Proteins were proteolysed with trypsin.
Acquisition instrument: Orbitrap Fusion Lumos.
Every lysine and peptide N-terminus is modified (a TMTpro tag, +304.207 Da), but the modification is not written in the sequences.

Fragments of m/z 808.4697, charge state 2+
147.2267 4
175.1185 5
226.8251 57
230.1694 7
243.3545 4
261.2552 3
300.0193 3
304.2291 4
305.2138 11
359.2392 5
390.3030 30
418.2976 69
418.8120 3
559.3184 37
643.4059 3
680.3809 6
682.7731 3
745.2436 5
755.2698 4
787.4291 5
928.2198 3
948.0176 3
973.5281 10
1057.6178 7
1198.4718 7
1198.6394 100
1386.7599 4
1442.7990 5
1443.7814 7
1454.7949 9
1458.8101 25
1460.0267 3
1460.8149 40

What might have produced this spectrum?
LPQSVLDAEIAR
Match probability: 99%

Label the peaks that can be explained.
y11	1198.6394
b1	418.2976
y5	559.3184
a1	390.3030
tag ion	305.2138
y9	973.5281
b7	1057.6178
y1	175.1185
y3	359.2392
y7	787.4291
b3	643.4059